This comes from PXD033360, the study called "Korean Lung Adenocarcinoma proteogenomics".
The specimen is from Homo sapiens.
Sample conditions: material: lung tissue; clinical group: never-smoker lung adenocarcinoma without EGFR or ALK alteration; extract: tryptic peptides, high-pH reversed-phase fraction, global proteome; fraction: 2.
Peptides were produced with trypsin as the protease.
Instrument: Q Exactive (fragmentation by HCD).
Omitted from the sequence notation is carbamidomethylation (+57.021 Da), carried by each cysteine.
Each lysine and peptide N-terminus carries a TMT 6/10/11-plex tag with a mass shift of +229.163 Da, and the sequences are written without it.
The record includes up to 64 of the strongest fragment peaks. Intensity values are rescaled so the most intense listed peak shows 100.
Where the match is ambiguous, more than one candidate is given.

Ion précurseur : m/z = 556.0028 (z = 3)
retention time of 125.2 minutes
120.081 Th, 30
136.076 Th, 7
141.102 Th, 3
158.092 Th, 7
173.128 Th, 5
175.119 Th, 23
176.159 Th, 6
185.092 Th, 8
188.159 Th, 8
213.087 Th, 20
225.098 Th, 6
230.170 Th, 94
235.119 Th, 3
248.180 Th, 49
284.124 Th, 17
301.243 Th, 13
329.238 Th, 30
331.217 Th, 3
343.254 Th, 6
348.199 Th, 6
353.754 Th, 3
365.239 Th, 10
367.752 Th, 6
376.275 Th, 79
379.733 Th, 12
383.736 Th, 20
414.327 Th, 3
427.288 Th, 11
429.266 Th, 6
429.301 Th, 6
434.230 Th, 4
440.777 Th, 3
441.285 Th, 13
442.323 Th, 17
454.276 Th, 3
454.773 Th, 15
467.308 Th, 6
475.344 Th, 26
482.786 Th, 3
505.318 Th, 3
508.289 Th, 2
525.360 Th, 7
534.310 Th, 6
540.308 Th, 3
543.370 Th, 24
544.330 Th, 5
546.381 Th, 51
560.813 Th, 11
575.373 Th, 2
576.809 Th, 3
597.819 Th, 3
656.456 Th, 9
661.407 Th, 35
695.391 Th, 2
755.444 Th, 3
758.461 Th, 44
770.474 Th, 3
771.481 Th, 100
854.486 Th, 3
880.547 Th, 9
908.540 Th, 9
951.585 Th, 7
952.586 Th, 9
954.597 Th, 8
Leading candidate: VLTLDHPDAVK
How sure: 99%
Mods: only the fixed ones
Molecular formula: C70[13C]8H130N16[15N]2O21
Mass error: -0.1 ppm
Explained intensity: 67%
Source protein: Geranylgeranyl pyrophosphate synthase (GGPS1, O95749)
Position in protein: 103-113
Observed mass: 1664.987 Da
Labelled peaks: b5 771.48, intact tag 230.17, y1 376.28, y3 546.38, y5 758.46, y4 661.41, b1 329.24, y2 475.34, b3 543.37, int. PD 213.09, int. PDA 284.12, b2 442.32, b6++ 454.77, a1 301.24, y5++ 379.73, b8++ 560.81, b6 908.54, a6 880.55, b4 656.46, int. PD-CO 185.09, b3-H2O 525.36, int. HP 235.12, a2 414.33